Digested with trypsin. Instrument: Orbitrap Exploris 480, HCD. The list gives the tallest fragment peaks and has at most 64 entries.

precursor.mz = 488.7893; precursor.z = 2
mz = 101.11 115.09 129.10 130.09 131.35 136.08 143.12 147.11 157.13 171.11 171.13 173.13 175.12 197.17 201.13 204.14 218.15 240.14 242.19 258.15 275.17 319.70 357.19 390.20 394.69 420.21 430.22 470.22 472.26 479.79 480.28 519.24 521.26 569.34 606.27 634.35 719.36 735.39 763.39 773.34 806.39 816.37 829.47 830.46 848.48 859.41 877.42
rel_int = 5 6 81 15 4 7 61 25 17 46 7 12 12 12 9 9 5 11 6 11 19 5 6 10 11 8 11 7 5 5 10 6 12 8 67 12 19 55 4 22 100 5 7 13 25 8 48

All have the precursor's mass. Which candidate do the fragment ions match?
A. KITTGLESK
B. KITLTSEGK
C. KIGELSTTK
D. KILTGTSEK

Candidate B: KITLTSEGK.

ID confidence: 99%
Ions assigned: y1 147.11; y2 204.14; y4 420.21; y5 521.26; y6 634.35; y7 735.39; y8 848.48; b2 242.19; b8 830.46; y1-H2O 129.10; y1-NH3 130.09; a1 101.11; parent-H2O^2 479.79; parent-NH3^2 480.28
Looks chimeric with: VASLSEDGAK, 2+, precursor 488.75. Ions: b2 171.11; b3 258.15; y3 275.17; y6 606.27; y8 806.39